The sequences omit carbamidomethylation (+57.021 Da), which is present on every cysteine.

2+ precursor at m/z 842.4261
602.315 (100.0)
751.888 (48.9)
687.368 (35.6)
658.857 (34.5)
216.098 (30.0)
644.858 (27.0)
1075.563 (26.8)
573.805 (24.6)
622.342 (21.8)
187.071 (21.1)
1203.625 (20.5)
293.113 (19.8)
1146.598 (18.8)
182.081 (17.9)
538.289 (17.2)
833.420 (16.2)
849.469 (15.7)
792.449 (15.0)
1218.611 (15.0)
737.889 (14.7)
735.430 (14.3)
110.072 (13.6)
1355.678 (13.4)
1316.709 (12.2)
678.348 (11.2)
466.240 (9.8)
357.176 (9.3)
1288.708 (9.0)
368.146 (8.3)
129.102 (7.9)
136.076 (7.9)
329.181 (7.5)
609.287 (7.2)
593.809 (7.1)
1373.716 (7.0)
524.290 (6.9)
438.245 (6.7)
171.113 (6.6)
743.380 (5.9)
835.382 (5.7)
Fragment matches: 110.072 [imm(H)]; 136.076 [imm(Y)]; 171.113 [internal-LG]; 182.081 [y_1]; 187.071 [internal-GE]; 216.098 [b_2]; 293.113 [y_2-H2O]; 329.181 [b_3]; 357.176 [internal-GLGE]; 368.146 [y_3]; 438.245 [a_4]; 466.240 [b_4]; 538.289 [b_10++]; 573.805 [b_11++]; 602.315 [b_12++]; 609.287 [y_6]; 622.342 [b_5]; 658.857 [b_13++]; 687.368 [b_14++]; 735.430 [b_6]; 743.380 [b_15-NH3++]; 751.888 [b_15++]; 792.449 [b_7]; 833.420 [p-H2O++]; 835.382 [y_8]; 849.469 [b_8]; 1075.563 [b_10]; 1146.598 [b_11]; 1203.625 [b_12]; 1218.611 [y_12]; 1288.708 [a_13]; 1316.709 [b_13]; 1355.678 [y_13]
Leading candidate: TNLHRLGGPEAGLGEY, 0.99
Modified residues: none
Monoisotopic mass: 1682.8376 Da
Mass error: +0.0 ppm
Backbone bonds with an ion: 13 of 15
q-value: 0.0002
Protein: Ferritin light chain (FTL, P02792)
Position in protein: 150-165
Species: Homo sapiens
Residues the ladder does not order: T1-N2, P9-E10

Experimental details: Source organism: Homo sapiens. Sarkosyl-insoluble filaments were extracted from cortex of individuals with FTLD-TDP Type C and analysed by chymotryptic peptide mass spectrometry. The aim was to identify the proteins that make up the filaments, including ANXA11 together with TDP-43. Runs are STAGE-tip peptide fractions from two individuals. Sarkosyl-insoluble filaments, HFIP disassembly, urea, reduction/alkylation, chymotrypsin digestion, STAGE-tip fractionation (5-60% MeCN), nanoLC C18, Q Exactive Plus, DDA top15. Experimental condition: material: prefrontal cortex, sarkosyl-insoluble filament extract; clinical group: FTLD-TDP type C; extract: sarkosyl-insoluble, chymotrypsin digest; fraction: 2. Proteins were digested with chymotrypsin. Acquired on Q Exactive Plus with HCD.